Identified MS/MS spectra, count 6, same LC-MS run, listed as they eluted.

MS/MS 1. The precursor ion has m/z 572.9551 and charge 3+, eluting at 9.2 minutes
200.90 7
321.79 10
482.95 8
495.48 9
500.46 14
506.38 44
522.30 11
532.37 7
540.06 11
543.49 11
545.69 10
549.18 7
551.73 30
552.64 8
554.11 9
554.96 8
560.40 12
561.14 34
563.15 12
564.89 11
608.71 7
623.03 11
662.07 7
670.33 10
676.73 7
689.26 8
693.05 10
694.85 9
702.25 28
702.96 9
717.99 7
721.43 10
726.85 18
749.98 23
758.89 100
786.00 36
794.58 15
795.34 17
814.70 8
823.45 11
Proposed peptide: AEIM(+15.99)VEKEETHKEK
Probability correct: 99%
Lower-ranked matches: none
Intensity explained: 48% | Stretches of unproven order: M4-V5, K7-E9, T10-K12
What each peak is: 200.90: b2 | 321.79: y5^2+ | 506.38: y12^3+ | 532.37: a5 | 560.40: b5 | 689.26: b6 | 702.25: y11^2+ | 721.43: b12^2+ | 749.98: y12-H2O^2+ | 758.89: y12^2+ | 786.00: b13^2+ | 823.45: y13^2+

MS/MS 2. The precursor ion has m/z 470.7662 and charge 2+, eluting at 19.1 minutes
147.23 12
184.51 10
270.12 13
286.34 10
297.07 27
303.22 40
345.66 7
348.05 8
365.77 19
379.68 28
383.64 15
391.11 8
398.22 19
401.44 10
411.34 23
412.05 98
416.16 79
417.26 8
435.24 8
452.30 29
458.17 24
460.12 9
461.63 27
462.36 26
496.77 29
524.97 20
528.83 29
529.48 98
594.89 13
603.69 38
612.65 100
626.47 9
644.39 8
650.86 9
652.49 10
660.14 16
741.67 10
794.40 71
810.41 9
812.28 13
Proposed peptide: (-17.03)-QANDILRK
Probability correct: 99%
Lower-ranked matches: none
Intensity explained: 50% | Stretches of unproven order: Q1-A2
What each peak is: 147.23: y1 | 297.07: b3 | 303.22: y2 | 379.68: y6^2+ | 398.22: y3-H2O | 412.05: b4 | 416.16: y3 | 417.26: y3 13C | 461.63: parent-H2O^2+ | 529.48: y4 | 626.47: y5-H2O | 644.39: y5 | 794.40: b7

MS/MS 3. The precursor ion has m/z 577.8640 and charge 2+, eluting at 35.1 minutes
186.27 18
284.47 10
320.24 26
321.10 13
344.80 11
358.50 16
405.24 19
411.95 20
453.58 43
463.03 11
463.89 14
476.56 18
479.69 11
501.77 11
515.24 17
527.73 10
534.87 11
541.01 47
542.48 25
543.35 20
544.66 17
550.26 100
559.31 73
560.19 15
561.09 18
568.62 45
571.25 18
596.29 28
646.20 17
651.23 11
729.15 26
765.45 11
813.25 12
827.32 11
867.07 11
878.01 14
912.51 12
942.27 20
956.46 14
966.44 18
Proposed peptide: IVNVVKAEIGI
Probability correct: 90%
Lower-ranked matches: none
Intensity explained: 13% | Stretches of unproven order: I1-V2, N3-V4, V5-I9, G10-I11
What each peak is: 568.62: parent-H2O^2+ | 729.15: y7 | 942.27: y9 | 966.44: b9

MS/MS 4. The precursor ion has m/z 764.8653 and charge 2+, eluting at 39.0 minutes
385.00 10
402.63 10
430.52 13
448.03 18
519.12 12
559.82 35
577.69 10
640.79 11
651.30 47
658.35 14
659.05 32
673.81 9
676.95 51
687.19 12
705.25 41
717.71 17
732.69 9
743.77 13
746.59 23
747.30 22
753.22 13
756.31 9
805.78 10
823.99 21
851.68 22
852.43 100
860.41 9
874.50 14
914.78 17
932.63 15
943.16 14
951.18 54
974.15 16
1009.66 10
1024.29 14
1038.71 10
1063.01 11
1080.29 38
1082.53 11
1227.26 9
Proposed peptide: EDGFEVFSVAEATK
Probability correct: 99%
Lower-ranked matches: none
Intensity explained: 51% | Stretches of unproven order: E1-G3, S8-V9, E11-K14
What each peak is: 448.03: y4 | 519.12: y5 | 559.82: b5-H2O | 659.05: b6-H2O | 676.95: b6 | 687.19: y7-H2O | 705.25: y7 | 823.99: b7 | 852.43: y8 | 951.18: y9 | 1080.29: y10 | 1227.26: y11

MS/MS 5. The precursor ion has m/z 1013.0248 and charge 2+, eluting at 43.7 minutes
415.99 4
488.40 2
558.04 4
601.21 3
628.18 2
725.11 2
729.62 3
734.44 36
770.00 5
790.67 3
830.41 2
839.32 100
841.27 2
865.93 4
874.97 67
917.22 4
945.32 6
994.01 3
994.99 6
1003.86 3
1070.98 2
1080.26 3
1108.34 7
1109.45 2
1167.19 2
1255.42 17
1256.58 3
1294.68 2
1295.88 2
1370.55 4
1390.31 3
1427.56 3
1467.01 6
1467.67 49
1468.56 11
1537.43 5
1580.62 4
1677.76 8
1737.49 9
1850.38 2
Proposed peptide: FEAPLPDFYSEKLAELR
Probability correct: 99%
Lower-ranked matches: none
Intensity explained: 89% | Stretches of unproven order: F1-E2, E11-K12, A14-E15, L16-R17
What each peak is: 558.04: b5 | 601.21: y5 | 628.18: y10^2+ | 734.44: y12^2+ | 770.00: b7 | 790.67: y13^2+ | 830.41: y14-H2O^2+ | 839.32: y14^2+ | 841.27: y7-NH3 | 865.93: y15-H2O^2+ | 874.97: y15^2+ | 917.22: b8 | 945.32: y8 | 1003.86: parent-H2O^2+ | 1080.26: b9 | 1108.34: y9 | 1109.45: y9 13C | 1167.19: b10 | 1255.42: y10 | 1256.58: y10 13C | 1370.55: y11 | 1467.67: y12 | 1468.56: y12 13C | 1537.43: b13 | 1677.76: y14 | 1737.49: b15

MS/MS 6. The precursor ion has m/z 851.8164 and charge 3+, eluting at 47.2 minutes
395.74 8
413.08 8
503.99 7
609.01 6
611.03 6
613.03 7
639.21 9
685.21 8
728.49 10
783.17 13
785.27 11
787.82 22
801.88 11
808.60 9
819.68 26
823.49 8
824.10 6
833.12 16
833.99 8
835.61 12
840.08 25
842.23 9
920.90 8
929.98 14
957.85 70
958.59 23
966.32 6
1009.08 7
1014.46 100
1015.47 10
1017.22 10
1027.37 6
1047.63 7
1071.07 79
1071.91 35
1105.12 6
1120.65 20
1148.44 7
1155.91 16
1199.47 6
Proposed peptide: ELAVILGESALSKTDKLYVQFTK
Probability correct: 90%
Lower-ranked matches: none
Intensity explained: 49% | Stretches of unproven order: E1-A3, L6-G7, E8-L17, Y18-K23
What each peak is: 639.21: b6 or y17^3+ | 785.27: y6 | 819.68: b16-H2O^2+ | 929.98: y16^2+ | 957.85: y17^2+ or b18-H2O^2+ | 1014.46: y18^2+ | 1071.07: y19^2+ | 1120.65: y20^2+

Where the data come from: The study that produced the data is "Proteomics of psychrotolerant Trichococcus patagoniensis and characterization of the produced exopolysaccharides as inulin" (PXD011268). Organism: Trichococcus patagoniensis. The sample: strain: DSM 18806T; material: cells; treatment: growth at 0 °C; extract: French press lysate, in-gel tryptic digest; fraction: gel slice c. Digest: trypsin. The instrument in this experiment was LTQ Orbitrap; ions were fragmented by CID. Low-resolution MS/MS; allow 0.5 m/z on fragment masses.